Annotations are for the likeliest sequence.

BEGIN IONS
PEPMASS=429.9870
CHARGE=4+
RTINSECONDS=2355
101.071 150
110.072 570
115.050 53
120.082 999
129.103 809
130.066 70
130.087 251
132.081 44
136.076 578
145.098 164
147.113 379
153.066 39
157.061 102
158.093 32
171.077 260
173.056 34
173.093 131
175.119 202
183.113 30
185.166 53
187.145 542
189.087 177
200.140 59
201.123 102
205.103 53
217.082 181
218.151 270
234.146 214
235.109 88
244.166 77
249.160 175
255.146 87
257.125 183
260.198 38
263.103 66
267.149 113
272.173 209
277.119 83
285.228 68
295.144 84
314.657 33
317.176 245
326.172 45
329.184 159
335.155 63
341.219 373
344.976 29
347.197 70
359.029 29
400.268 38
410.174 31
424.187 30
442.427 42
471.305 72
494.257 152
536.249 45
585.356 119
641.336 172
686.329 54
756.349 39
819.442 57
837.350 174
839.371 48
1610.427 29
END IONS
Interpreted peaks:
- Imm-H, 110.072
- Imm-F, 120.082
- y_1-NH3, 158.093
- y_1, 175.119
- y_2-NH3, 255.146
- y_2, 272.173
- b_6-NH3 2+, 335.155
- y_3, 400.268
- y_4, 471.305
- b_6, 686.329
- y_7, 819.442
Proposed peptides:
1) KGDTFHVLSFNAKPR, probability 0.99
Molecular formula: C78H121N23O21; Precursor error: +4.7 ppm; Intensity explained: 24%; Backbone bonds with an ion: 6 of 14; Precursor neutral mass: 1715.919 Da

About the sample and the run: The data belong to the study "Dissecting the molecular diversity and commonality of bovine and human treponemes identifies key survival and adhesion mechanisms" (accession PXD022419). Conditions of this sample: material: cell pellet. The peptides result from digestion with trypsin. Instrument: Q Exactive.